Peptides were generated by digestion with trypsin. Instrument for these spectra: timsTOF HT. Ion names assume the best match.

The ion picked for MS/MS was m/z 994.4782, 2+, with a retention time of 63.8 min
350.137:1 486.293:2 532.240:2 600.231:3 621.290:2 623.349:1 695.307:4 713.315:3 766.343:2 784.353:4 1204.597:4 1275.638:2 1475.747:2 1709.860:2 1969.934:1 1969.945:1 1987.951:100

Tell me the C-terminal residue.
It is lysine (K).

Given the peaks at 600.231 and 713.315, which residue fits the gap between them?
Gap of 113.084 observed, consistent with residue mass 113.084 for leucine or isoleucine (L/I).

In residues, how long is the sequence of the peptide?
It has 17 residues.

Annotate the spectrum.
y4 (486.293); y5 (623.349); y10 (1204.597); y11 (1275.638); y13 (1475.747); y15 (1709.860); b3 (350.137); b5 (600.231); b6 (713.315); b7 (784.353); b6-H2O (695.307); b7-H2O (766.343); p (1987.951)

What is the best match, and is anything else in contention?
YDAYSIAPYSYAHPELK
ID confidence: 99%
Alternative assignments: none

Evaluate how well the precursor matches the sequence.
The computed m/z is 994.4754; the error is therefore +2.8 ppm.